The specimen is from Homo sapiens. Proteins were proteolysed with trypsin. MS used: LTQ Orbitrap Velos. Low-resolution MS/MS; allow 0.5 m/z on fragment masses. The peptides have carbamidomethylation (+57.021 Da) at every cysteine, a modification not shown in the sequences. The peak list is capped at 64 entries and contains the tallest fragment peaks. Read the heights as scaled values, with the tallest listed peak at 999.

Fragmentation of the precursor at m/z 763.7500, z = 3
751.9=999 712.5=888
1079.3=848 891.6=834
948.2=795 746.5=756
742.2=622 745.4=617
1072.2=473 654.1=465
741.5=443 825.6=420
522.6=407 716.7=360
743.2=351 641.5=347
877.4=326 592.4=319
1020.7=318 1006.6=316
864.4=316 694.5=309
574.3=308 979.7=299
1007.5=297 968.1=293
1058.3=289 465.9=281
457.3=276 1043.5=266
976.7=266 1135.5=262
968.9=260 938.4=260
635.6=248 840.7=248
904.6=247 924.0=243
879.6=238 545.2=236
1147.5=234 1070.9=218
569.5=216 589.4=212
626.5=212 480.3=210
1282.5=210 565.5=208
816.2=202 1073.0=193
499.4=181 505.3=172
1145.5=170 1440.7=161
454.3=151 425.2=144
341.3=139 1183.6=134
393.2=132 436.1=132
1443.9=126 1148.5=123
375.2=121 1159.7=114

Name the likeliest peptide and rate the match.
K(+4)FDLGQDVIDFTGHALALYR(+6) 99%

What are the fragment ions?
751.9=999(?) 712.5=888(y6)
1079.3=848(y19++) 891.6=834(y16++)
948.2=795(y17++) 746.5=756(?)
742.2=622(?) 745.4=617(?)
1072.2=473(?) 654.1=465(?)
741.5=443(y13++) 825.6=420(?)
522.6=407(?) 716.7=360(?)
743.2=351(?) 641.5=347(y5)
877.4=326(?) 592.4=319(?)
1020.7=318(b9) 1006.6=316(?)
864.4=316(?) 694.5=309(y6-H2O)
574.3=308(?) 979.7=299(?)
1007.5=297(?) 968.1=293(?)
1058.3=289(?) 465.9=281(?)
457.3=276(y3) 1043.5=266(?)
976.7=266(?) 1135.5=262(b10)
968.9=260(?) 938.4=260(?)
635.6=248(y11++) 840.7=248(?)
904.6=247(?) 924.0=243(?)
879.6=238(a8) 545.2=236(?)
1147.5=234(?) 1070.9=218(?)
569.5=216(?) 589.4=212(?)
626.5=212(y11-H2O++ or y17-H2O+++) 480.3=210(?)
1282.5=210(?) 565.5=208(b5)
816.2=202(b15-H2O++) 1073.0=193(?)
499.4=181(?) 505.3=172(?)
1145.5=170(?) 1440.7=161(b13)
454.3=151(?) 425.2=144(y7++)
341.3=139(?) 1183.6=134(?)
393.2=132(?) 436.1=132(?)
1443.9=126(?) 1148.5=123(?)
375.2=121(?) 1159.7=114(?)

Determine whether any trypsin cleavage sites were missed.
Missed sites: 0.